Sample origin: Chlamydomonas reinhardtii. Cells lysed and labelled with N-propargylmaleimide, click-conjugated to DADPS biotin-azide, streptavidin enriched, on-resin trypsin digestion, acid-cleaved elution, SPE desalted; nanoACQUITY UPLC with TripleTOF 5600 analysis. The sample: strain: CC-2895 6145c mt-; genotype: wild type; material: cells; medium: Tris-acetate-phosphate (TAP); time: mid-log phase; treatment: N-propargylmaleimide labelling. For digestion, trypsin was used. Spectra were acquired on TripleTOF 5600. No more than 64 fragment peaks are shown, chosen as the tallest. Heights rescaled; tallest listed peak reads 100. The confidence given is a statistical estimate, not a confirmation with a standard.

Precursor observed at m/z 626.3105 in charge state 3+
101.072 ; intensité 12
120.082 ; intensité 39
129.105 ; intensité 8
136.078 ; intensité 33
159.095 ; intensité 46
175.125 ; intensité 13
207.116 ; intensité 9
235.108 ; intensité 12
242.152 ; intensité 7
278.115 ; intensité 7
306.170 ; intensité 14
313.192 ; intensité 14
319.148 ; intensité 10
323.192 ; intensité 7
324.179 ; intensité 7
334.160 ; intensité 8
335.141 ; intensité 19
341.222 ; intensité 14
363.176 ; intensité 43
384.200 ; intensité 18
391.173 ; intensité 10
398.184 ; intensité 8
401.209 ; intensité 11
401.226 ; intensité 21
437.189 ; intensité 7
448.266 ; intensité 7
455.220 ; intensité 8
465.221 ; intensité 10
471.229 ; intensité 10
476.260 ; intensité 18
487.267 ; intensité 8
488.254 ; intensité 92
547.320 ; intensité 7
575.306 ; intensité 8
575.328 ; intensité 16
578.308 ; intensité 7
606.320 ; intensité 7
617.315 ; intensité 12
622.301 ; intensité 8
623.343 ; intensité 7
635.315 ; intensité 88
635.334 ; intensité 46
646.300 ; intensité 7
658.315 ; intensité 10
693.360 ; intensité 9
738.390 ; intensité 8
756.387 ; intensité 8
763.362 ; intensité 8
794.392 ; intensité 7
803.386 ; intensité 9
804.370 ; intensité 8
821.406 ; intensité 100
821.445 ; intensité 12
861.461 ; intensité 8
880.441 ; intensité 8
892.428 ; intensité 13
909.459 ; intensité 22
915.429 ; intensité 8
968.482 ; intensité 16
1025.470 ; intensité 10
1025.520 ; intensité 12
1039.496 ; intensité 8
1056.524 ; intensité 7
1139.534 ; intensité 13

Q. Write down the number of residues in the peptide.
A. Residue count: 15.

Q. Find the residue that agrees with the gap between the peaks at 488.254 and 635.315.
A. A gap of 147.061 fits phenylalanine (F), residue mass 147.068.

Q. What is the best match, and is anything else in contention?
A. YAQLVYNGFWFSPER
Certainty: 0.99

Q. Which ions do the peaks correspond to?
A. 821.406 is y6 | 488.254 is y4 | 635.315 is y5 | 159.095 is W immonium | 363.176 is b3 | 120.082 is F immonium | 136.078 is Y immonium | 909.459 is b8 | 335.141 is int(YNG) | 476.260 is b4 | 968.482 is y7 | 575.328 is b5 | 313.192 is int(AQL) | 341.222 is int(QLV) | 892.428 is b8-NH3 | 1139.534 is y9 | 617.315 is y5-H2O | 101.072 is Q immonium | 235.108 is b2 | 401.209 is y3 | 471.229 is y4-NH3 | 1025.470 is y8 | 207.116 is a2 | 803.386 is y6-H2O | 738.390 is b6 | 334.160 is int(FW) | 804.370 is y6-NH3 | 1039.496 is b9-NH3 | 278.115 is int(YN) | 1056.524 is b9 | 242.152 is int(QL)